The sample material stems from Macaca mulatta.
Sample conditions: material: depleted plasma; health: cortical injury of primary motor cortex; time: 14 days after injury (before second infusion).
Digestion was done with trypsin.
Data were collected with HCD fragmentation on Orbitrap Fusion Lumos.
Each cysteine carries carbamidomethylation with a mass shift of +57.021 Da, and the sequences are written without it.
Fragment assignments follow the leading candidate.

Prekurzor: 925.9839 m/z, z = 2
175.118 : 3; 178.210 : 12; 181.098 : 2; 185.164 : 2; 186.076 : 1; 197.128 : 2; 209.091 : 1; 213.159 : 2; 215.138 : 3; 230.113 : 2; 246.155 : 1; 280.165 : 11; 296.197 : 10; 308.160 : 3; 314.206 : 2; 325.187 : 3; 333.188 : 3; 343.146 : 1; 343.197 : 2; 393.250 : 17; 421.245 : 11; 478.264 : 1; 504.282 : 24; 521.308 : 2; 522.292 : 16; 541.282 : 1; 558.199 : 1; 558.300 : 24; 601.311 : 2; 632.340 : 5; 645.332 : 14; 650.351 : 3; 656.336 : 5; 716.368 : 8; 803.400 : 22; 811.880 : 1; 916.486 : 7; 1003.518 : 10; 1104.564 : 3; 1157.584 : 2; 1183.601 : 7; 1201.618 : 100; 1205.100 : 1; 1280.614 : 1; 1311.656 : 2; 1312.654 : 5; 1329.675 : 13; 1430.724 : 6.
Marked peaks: 175.118 y1, 181.098 a2, 185.164 internal VL-CO, 197.128 internal PV, 209.091 b2, 213.159 internal VL, 215.138 internal LT, 230.113 internal TQ, 246.155 y2, 280.165 a3, 296.197 internal VLT-H2O, 308.160 b3, 314.206 internal VLT, 325.187 internal LTQ-H2O, 333.188 y3, 343.197 internal LTQ, 393.250 a4, 421.245 b4, 504.282 b5-H2O, 522.292 b5, 558.300 y6, 601.311 y13^2, 632.340 b6-H2O, 645.332 y7, 650.351 b6, 656.336 y14-H2O^2, 716.368 y8, 803.400 y9, 916.486 y10, 1003.518 y11, 1104.564 y12, 1183.601 y13-H2O, 1201.618 y13, 1311.656 y14-H2O, 1312.654 y14-NH3, 1329.675 y14, 1430.724 y15
Peptide: [-17.0265]-QPVLTQPTSLSASPGASAR [0.99]
Formula: C79H131N23O28 | Bonds covered: 15 of 18 | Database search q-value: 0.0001 | Precursor neutral mass: 1849.953 Da | Residues the ladder does not order: Q1-P2, P14-A16